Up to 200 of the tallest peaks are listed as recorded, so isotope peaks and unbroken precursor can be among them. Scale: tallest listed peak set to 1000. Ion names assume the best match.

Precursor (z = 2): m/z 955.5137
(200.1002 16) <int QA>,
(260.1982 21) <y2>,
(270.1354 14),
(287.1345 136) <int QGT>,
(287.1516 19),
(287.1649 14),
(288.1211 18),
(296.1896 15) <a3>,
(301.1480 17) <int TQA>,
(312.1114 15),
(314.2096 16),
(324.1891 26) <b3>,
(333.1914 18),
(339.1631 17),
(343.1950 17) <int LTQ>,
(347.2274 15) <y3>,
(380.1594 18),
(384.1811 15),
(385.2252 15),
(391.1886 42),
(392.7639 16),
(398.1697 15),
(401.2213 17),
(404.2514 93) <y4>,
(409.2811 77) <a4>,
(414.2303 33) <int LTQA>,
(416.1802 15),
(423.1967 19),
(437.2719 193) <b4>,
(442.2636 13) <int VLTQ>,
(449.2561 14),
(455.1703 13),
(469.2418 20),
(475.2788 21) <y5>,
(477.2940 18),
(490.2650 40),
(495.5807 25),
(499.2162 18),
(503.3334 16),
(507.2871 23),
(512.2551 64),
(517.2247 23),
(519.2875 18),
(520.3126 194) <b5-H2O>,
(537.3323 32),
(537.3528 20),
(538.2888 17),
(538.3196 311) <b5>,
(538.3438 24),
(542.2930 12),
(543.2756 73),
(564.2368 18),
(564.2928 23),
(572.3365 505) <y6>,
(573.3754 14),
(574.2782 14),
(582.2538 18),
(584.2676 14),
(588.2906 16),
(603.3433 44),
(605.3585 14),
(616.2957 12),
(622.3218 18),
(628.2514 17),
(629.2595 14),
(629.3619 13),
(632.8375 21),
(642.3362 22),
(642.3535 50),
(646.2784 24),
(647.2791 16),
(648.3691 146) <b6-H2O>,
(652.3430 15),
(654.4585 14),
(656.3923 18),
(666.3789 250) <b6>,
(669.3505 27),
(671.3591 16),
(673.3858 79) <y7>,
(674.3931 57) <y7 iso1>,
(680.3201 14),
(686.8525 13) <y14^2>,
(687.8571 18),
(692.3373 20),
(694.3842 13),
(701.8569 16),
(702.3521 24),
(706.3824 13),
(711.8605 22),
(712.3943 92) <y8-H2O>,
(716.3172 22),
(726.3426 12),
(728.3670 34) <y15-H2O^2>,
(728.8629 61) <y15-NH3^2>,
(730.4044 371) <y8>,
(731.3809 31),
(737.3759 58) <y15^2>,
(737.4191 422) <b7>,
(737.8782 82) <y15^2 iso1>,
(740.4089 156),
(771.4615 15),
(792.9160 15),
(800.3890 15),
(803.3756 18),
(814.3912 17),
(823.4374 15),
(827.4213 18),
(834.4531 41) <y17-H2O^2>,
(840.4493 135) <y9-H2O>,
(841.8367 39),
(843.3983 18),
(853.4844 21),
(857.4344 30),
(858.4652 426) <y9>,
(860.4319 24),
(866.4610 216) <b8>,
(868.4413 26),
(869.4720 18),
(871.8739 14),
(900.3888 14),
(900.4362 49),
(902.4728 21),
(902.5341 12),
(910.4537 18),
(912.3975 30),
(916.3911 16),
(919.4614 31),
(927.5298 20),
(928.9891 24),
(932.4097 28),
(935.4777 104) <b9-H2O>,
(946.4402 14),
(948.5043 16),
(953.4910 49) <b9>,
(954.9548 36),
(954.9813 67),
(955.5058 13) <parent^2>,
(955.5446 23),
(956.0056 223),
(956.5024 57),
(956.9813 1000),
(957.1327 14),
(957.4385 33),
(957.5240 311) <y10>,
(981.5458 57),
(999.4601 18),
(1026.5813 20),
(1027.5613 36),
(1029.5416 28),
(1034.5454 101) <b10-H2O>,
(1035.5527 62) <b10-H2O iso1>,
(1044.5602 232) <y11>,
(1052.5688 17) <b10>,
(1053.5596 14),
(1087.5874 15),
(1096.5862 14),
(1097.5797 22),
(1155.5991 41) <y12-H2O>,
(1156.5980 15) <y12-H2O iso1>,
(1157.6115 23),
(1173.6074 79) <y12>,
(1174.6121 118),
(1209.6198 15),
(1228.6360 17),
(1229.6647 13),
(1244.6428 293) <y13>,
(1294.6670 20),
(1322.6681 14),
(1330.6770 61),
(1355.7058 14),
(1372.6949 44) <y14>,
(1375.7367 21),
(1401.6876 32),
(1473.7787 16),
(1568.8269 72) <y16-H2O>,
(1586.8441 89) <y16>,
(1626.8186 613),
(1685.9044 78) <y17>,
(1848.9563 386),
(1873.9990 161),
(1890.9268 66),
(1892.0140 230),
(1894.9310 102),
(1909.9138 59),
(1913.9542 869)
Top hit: (pyro)-QIVLTQAESVQGTPAGSLK
Confidence: 0.99
Mods: cyclisation to pyroglutamate on the N-terminus
Intensity explained: 46%
Bond coverage: 16 of 18
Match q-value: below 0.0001
Residues the ladder does not order: Q1-I2, L18-K19

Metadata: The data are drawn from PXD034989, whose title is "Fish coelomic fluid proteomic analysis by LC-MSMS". Digestion of the proteins employed trypsin. MS used: timsTOF Pro.